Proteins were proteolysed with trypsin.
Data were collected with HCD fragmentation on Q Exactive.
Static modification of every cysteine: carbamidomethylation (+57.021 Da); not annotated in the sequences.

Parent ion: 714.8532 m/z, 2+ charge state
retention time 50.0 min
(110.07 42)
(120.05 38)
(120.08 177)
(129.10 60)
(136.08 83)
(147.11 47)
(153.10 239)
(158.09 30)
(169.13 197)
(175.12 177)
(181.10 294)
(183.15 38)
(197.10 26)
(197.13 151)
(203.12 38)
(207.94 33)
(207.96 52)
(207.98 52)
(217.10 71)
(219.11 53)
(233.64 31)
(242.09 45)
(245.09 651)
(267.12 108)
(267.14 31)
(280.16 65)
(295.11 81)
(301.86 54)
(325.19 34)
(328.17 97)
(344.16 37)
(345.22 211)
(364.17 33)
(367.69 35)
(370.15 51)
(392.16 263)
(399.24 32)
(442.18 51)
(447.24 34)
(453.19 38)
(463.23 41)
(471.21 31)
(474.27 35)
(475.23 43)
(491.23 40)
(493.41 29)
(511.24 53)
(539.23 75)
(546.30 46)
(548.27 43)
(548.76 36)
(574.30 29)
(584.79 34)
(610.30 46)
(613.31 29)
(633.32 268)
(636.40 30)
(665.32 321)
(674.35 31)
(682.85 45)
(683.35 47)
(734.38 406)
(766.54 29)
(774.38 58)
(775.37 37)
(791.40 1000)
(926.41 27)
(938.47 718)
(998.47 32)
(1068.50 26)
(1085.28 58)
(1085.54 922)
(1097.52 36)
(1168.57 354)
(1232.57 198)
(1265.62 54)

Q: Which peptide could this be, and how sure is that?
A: VPM(+15.99)FFGPYEGLR (prob. 99%)

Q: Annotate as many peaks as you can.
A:
120.08,immonium F
136.08,immonium Y
158.09,y1-NH3
169.13,a2
175.12,y1
197.13,b2
217.10,int(PM(+15.99)-CO)
245.09,int(PM(+15.99))
267.12,int(M(+15.99)F-CO)
280.16,b3-CH4SO
295.11,int(M(+15.99)F)
344.16,b3
345.22,y3
367.69,y6++
392.16,int(PM(+15.99)F)
463.23,a4
474.27,y4
491.23,b4
539.23,int(PM(+15.99)FF)
574.30,b5-CH4SO
633.32,y11-CH4SO++
665.32,y11++
682.85,prec-CH4SO++
683.35,prec-CH4SO++ M+1
734.38,y6
791.40,y7
938.47,y8
1085.54,y9
1168.57,y10-CH4SO
1232.57,y10
1265.62,y11-CH4SO